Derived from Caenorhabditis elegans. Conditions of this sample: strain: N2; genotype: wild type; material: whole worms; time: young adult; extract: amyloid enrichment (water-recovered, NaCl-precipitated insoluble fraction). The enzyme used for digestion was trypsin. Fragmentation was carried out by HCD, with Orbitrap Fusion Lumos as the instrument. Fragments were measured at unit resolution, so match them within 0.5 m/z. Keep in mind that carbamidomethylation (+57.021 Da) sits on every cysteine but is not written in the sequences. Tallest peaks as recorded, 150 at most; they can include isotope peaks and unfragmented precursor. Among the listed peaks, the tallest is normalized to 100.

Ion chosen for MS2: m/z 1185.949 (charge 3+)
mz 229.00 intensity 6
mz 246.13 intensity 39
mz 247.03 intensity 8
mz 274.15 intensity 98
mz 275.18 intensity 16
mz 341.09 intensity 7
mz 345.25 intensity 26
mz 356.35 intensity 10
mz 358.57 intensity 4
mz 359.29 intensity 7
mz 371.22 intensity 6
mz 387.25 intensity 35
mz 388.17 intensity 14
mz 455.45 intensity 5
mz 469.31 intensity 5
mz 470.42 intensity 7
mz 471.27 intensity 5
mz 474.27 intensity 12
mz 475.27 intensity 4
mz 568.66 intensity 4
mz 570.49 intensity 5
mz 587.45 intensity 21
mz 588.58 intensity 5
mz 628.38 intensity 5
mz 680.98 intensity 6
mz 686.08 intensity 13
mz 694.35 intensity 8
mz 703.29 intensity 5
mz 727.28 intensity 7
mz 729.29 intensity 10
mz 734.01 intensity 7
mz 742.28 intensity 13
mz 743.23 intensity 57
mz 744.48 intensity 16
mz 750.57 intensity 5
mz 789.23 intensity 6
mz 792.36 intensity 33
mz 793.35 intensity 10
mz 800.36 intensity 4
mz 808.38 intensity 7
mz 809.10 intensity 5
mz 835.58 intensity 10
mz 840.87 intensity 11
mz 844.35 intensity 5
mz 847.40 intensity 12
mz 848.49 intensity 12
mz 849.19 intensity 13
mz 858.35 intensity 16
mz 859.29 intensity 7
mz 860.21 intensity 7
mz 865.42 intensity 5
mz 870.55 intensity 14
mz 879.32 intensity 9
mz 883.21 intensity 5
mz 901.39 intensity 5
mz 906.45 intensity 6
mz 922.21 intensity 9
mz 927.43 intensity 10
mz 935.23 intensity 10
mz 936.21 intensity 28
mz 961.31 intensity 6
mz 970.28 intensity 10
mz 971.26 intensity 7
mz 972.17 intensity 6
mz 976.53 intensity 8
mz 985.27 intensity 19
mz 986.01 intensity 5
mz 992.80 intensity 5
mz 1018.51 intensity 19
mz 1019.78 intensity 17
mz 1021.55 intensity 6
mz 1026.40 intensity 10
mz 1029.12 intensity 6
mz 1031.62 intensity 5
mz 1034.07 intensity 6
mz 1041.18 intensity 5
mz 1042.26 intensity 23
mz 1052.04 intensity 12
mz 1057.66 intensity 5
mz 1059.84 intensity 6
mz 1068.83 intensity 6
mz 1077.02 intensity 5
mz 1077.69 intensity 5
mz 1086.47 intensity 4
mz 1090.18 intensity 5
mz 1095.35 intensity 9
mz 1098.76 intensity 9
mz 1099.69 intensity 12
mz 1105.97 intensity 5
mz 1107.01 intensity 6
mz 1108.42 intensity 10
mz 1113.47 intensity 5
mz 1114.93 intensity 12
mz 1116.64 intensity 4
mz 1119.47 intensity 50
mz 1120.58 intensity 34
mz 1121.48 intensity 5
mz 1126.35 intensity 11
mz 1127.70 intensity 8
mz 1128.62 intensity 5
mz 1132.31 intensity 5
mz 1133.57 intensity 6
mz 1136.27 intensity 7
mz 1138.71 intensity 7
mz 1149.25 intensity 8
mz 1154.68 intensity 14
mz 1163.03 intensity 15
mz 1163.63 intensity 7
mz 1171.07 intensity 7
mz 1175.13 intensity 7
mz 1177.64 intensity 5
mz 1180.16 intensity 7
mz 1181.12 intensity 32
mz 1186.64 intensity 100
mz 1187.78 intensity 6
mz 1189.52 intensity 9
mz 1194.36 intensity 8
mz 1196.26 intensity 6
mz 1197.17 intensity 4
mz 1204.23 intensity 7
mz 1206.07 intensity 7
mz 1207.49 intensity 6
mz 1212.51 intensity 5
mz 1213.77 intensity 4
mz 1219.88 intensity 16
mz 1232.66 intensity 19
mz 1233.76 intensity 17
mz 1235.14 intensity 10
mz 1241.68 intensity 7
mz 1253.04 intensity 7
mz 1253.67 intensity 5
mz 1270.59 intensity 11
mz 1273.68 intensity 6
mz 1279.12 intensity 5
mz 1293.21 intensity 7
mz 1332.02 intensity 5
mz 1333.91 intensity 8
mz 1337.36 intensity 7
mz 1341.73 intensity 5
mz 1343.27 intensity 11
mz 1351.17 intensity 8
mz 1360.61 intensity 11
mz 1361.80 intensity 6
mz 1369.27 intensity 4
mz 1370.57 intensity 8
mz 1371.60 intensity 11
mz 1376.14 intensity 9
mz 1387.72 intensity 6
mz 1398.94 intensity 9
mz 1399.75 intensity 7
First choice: CIIPNEKKQSGMIDAALVLNQLTCN(+0.98)GVLEGIR (prob. 95%)
Chemical formula: C151H259N43O49S3
Monoisotopic mass: 3554.8259 Da
Intensity explained: 29%
Backbone bonds with an ion: 14 of 31
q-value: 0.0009
Measured neutral mass: 3554.825 Da
Peak identities:
246.13	a2
274.15	b2
345.25	y3
387.25	b3
474.27	y4
475.27	y4 isotope
587.45	y5
588.58	y5 isotope
727.28	b6
858.35	y8
859.29	y8 isotope
936.21	y17++
985.27	b18++
1018.51	y9
1029.12	y19++
1098.76	b20++
1119.47	y10
1120.58	y10 isotope
1232.66	y11
1233.76	y11 isotope
1360.61	y12
1361.80	y12 isotope